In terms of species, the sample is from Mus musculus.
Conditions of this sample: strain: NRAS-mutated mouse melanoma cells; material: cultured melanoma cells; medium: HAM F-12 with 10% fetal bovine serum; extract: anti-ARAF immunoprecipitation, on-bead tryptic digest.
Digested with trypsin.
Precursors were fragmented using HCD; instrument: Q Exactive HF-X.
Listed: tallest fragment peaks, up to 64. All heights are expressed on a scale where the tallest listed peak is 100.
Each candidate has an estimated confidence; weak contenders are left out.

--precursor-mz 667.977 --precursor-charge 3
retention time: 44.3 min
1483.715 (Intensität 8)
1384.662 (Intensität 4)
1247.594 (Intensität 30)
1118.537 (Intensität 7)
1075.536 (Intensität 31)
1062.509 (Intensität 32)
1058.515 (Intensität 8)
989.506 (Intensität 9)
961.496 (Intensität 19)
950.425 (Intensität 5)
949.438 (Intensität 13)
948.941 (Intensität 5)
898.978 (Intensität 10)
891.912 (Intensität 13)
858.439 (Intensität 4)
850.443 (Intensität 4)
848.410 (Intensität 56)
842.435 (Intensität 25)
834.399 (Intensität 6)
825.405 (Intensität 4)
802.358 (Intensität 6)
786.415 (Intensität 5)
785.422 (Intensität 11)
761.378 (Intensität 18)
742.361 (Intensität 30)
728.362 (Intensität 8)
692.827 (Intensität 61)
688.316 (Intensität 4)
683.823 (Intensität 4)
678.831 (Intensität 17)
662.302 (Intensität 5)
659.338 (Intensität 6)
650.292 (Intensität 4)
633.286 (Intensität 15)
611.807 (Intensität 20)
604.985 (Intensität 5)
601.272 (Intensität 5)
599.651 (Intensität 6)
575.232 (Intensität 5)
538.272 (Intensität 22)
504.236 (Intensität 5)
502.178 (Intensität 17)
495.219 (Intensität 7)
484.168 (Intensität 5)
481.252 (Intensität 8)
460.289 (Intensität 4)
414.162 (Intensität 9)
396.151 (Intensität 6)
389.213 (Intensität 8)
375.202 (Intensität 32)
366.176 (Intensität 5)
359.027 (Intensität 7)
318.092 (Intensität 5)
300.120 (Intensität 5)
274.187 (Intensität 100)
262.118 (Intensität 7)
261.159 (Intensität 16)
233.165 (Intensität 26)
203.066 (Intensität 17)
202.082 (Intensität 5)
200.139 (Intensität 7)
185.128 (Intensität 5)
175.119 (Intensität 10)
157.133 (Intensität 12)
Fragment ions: 185.128: b2, 785.422: b7, 842.435: b8, 989.506: b9, 1118.537: b10, 1247.594: b11, 1384.662: b12, 692.827: b12(2+), 1483.715: b13, 742.361: b13(2+), 834.399: b15(2+), 891.912: b16(2+), 948.941: b17(2+), 202.082: y2-H2O, 203.066: y2-NH3, 318.092: y3-NH3, 502.178: y5-NH3, 825.405: b8-NH3, 683.823: b12-H2O(2+), 157.133: a2, 662.302: parent-NH3(3+), 300.120: internal-PSD, 366.176: internal-EHV, 396.151: internal-EEH, 414.162: internal-PSDN, 495.219: internal-EEHV
Proposed peptide: ALVRESEGFEEHVPSDNS
Estimated confidence: 99%
Modified residues: none
Explained intensity: 36%
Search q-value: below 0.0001
Protein match: Protein yippee-like 5 (Ypel5, P62700)
Protein positions: 104-121
Observed mass: 2000.909 Da
Order not shown by the fragments: A1-L2, V3-E7, P14-S15
Further peaks fit a co-eluting peptide: LFNLSKEDDVR, 2+, precursor 668.35. Ions: 175.119: y1, 261.159: b2, 274.187: y2, 375.202: b3, 389.213: y3, 633.286: y5, 761.378: y6, 848.410: y7, 961.496: y8, 1062.509: b9, 1075.536: y9